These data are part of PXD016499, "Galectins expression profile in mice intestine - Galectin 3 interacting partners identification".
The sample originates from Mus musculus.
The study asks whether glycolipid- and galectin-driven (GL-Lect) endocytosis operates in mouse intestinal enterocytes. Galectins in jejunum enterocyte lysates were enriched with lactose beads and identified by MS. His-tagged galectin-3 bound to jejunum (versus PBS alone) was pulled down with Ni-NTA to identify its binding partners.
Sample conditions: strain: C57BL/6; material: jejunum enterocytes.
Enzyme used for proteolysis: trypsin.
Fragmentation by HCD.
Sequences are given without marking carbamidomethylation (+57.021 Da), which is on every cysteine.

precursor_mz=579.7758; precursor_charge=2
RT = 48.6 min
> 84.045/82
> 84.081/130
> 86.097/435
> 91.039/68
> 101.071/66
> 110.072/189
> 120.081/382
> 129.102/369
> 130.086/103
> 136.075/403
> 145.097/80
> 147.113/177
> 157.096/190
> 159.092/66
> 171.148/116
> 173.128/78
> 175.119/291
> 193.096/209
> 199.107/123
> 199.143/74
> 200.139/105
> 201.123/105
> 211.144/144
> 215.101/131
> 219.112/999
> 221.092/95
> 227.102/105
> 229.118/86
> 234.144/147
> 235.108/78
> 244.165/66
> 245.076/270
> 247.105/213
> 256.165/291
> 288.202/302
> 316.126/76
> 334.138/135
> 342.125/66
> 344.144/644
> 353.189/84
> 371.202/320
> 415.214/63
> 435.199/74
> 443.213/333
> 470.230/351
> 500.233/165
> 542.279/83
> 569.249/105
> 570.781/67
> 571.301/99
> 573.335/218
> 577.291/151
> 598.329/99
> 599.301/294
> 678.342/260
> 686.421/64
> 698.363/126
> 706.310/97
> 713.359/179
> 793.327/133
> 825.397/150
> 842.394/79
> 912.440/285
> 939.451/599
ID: [Delta:H(2)C(2)]-GYSFTTTAER
ID confidence: 0.80
Runners-up: anything else, probability 0.20
What each peak is: 175.119: y1+, 577.291: y5+, 678.342: y6+, 825.397: y7+, 912.440: y8+, 84.045: b1+, 247.105: b2+, 334.138: b3+, 316.126: b3-H2O+, 219.112: a2+, 120.081: Imm-F, 136.075: Imm-Y